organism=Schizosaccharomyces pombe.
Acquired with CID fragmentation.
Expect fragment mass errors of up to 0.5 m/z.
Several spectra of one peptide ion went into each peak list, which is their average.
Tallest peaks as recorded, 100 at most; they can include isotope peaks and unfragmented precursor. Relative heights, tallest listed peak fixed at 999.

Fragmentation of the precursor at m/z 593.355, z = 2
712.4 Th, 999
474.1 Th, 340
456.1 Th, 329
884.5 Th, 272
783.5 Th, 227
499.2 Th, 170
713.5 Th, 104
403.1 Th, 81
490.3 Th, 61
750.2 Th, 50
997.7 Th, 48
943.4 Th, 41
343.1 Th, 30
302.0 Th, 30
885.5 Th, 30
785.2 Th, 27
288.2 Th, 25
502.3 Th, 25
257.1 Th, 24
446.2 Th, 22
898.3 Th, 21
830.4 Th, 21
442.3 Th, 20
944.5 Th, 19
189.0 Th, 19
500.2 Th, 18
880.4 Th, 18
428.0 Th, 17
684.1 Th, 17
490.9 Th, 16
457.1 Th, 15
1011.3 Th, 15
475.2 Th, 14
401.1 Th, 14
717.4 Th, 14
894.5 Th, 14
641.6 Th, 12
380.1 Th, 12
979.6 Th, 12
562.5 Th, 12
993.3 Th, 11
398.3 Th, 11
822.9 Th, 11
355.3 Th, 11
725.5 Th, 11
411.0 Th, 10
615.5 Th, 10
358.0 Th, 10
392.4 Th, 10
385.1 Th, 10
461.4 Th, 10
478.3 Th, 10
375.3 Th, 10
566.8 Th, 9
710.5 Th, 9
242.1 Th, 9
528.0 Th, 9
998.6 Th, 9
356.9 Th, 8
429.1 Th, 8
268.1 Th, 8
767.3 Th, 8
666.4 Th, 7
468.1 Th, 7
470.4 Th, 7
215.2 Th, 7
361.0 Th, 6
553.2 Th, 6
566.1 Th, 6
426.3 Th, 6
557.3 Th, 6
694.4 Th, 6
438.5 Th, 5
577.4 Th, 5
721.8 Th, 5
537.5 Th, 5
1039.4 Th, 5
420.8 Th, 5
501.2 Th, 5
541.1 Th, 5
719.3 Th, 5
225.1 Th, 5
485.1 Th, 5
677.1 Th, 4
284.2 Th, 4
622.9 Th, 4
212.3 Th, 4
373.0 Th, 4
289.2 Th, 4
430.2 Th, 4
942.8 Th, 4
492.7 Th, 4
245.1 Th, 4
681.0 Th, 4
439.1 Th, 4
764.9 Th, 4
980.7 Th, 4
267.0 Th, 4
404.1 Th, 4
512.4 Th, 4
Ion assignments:
- y(2), 288.2
- y(4), 502.3
- y(6), 712.4
- y(7), 783.5
- y(8), 884.5
- y(9), 997.7
- y(9)²⁺, 499.2
- b(3), 302.0
- b(4), 403.1
- b(5), 474.1
- b(8), 785.2
- b(9), 898.3
- y(9)-H2O²⁺, 490.3
- b(5)-H2O, 456.1
- a(5), 446.2
- b(4) iso1, 404.1
- b(5)-H2O iso1, 457.1
- b(5) iso1, 475.2
- y(6) iso1, 713.5
- y(8) iso1, 885.5
- y(9) iso1, 998.6
Candidates:
1. GMLTAPITILR (0.99)
Chemical formula: C53H96N14O14S; Calculated monoisotopic mass: 1184.6951 Da; Matched intensity: 78%; Bond coverage: 7 of 10; Source protein: Probable 5-methyltetrahydropteroyltriglutamate--homocysteine methyltransferase (met26, Q9UT19); Position in protein: 561-571; Taxon: Schizosaccharomyces pombe; Order not shown by the fragments: G1-M2, P6-I7, L10-R11